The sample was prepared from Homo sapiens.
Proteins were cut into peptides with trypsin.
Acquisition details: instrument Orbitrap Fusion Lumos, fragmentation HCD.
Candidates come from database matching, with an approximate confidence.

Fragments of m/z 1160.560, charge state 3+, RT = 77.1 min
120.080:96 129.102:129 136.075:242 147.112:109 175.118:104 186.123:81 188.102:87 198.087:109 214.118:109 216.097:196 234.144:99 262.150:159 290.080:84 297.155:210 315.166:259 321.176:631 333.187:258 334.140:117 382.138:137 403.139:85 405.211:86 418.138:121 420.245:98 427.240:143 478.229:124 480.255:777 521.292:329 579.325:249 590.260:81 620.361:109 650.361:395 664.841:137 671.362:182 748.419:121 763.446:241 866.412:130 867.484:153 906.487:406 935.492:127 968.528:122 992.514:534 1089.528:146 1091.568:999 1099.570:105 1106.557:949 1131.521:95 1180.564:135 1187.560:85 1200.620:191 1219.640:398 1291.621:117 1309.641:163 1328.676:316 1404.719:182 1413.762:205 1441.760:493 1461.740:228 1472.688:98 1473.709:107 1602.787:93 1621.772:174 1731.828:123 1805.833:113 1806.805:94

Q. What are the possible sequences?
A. GNVRPFPVTMTGAIC[Carbamidomethyl]EQC[Carbamidomethyl]GGQINGGDIAVFASR
Assignment confidence: 0.99

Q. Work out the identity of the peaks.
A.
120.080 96 immonium F
129.102 129 ?
136.075 242 ?
147.112 109 ?
175.118 104 y1
186.123 81 internal NV-CO
188.102 87 ?
198.087 109 ?
214.118 109 internal NV
216.097 196 ?
234.144 99 ?
262.150 159 y2
290.080 84 internal C[Carbamidomethyl]E
297.155 210 ?
315.166 259 ?
321.176 631 ?
333.187 258 y3
334.140 117 internal TMT
382.138 137 ?
403.139 85 internal QC[Carbamidomethyl]GG
405.211 86 internal VFAS
418.138 121 internal C[Carbamidomethyl]EQ
420.245 98 ?
427.240 143 b4
478.229 124 ?
480.255 777 y4
521.292 329 ?
579.325 249 y5
590.260 81 ?
620.361 109 ?
650.361 395 y6
664.841 137 b13²⁺
671.362 182 b6
748.419 121 ?
763.446 241 y7
866.412 130 y17-H2O²⁺
867.484 153 b8
906.487 406 ?
935.492 127 y9
968.528 122 b9
992.514 534 y10
1089.528 146 y11-NH3
1091.568 999 ?
1099.570 105 b10
1106.557 949 y11
1131.521 95 y22-H2O²⁺
1180.564 135 ?
1187.560 85 b22²⁺
1200.620 191 b11
1219.640 398 y12
1291.621 117 ?
1309.641 163 ?
1328.676 316 b13
1404.719 182 y14
1413.762 205 a14
1441.760 493 b14
1461.740 228 y15
1472.688 98 ?
1473.709 107 ?
1602.787 93 ?
1621.772 174 y16
1731.828 123 y17-H2O
1805.833 113 ?
1806.805 94 ?

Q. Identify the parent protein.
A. Prickle-like protein 2 (PRICKLE2, Q7Z3G6), residues 116 to 148.

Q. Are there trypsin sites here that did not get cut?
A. No.

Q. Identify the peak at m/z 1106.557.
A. For m/z 1106.557, the assignment is y11: the last 11 residues (NGGDIAVFASR), charge 1+.

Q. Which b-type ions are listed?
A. b4, b6, b8, b9, b10, b11, b13, b14 and b22.